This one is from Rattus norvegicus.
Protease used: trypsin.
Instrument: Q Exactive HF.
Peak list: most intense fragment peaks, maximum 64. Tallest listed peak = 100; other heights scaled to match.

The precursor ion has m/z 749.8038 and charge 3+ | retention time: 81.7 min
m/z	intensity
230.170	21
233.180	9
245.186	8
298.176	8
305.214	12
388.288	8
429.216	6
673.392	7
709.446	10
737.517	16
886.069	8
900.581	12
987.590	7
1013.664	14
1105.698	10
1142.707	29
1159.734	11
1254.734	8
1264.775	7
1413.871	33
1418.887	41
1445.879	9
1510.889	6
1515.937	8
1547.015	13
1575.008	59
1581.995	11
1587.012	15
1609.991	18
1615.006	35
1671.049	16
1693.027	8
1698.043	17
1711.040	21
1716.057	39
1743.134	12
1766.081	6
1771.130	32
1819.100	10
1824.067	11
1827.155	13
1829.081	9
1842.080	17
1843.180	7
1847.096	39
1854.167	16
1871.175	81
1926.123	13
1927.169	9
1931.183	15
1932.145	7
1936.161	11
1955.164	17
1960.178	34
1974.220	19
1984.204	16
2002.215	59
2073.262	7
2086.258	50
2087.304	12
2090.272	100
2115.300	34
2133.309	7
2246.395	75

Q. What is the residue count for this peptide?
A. The peptide has 11 residues.

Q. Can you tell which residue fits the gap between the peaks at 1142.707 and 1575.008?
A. gap=432.301; residue=lysine (K) with a TMTpro tag; residue mass=432.302

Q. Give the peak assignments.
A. 245.186 [y2] | 305.214 [intact tag] | 673.392 [y6] | 737.517 [b1] | 886.069 [b7 2+] | 900.581 [b2] | 1013.664 [b3] | 1105.698 [y7] | 1142.707 [b4] | 1510.889 [y10] | 1547.015 [a5] | 1575.008 [b5] | 1743.134 [a7] | 1771.130 [b7] | 1854.167 [b8-H2O]

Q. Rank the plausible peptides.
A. (+304.21)-K(+304.21)YLEK(+304.21)PVTMLL [0.99]

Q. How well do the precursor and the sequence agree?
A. Expected m/z 749.8037; deviation +0.1 ppm.

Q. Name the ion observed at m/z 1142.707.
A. The signal at m/z 1142.707 corresponds to b4, namely the first 4 residues (KYLE), charge 1+.